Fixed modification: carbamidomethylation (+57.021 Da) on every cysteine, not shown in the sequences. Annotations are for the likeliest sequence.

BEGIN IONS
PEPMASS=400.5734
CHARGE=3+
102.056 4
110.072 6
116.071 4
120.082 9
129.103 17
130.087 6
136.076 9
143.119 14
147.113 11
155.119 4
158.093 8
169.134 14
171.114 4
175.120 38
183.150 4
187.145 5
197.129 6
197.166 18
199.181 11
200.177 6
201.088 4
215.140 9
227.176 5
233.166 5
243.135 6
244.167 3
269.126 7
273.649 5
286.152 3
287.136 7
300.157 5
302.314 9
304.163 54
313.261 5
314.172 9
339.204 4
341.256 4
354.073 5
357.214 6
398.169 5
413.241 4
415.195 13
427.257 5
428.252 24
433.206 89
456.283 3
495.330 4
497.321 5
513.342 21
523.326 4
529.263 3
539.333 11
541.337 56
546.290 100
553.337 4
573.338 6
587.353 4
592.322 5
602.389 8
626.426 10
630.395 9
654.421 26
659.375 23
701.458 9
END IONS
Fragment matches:
y1 +R: 175.120
y2 +E: 304.163
y3 +E: 433.206
y4 +L: 546.290
y4++: 273.649
y5 +L: 659.375
b3 +KVE: 357.214
b4 +A: 428.252
b5 +L: 541.337
b6 +L: 654.421
y1-NH3: 158.093
y2-H2O: 286.152
y2-NH3: 287.136
y3-H2O: 415.195
y4-NH3: 529.263
b3-H2O: 339.204
b5-H2O: 523.326
a2: 200.177
a5: 513.342
a6: 626.426
int LL-CO: 199.181
int EA: 201.088
int LE-CO: 215.140
int LL: 227.176
int LE: 243.135
int VEA: 300.157
int EAL: 314.172
int VEAL: 413.241
int EALL: 427.257
Imm-E: 102.056
Possible peptides:
1. KVEALLLEER: 0.99
PTMs: none
Molecular formula: C53H94N14O17
Precursor mass error: +5.2 ppm
Bonds covered: 7 of 9
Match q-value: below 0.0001
Residues the ladder does not order: K1-E3

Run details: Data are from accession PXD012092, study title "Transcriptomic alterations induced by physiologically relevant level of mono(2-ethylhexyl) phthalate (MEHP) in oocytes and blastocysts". Taxon: Bos taurus. The sample: material: in vitro matured oocytes (pool of 200). Digestion of the proteins employed trypsin. Mass spectrometer: Q Exactive.